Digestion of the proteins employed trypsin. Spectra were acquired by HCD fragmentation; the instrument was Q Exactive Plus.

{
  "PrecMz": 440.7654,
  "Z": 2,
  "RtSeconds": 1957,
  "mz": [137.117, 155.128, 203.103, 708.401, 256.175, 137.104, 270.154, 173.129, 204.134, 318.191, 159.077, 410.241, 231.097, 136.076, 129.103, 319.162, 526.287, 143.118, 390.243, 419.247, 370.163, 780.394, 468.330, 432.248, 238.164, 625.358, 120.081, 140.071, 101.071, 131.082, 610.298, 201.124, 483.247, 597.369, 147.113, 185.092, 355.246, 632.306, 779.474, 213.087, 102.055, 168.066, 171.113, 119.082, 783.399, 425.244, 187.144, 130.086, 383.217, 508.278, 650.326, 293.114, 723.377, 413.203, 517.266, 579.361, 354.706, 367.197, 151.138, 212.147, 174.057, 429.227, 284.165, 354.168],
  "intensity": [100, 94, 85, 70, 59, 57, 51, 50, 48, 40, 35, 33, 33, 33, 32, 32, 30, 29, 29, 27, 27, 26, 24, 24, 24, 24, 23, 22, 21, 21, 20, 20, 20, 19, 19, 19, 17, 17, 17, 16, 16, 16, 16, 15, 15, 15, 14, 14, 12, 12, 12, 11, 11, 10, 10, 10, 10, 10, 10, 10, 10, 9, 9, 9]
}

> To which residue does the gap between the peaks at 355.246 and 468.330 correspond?
The spacing of 113.084 matches leucine or isoleucine (L/I), whose residue mass is 113.084.

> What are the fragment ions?
155.128: y1 +K(+8)
355.246: y3 +LS
468.330: y4 +L
779.474: y7 +VDP
390.243: y7^2
201.124: b2 +TV
413.203: b4 +DP
526.287: b5 +L
137.117: y1-H2O
508.278: b5-H2O
708.401: b7-H2O
173.129: a2
432.248: parent-NH3^2
425.244: internal VDPL

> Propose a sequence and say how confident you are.
TVDPLLSK(+8) - 0.95

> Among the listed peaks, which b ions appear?
b2, b4 and b5.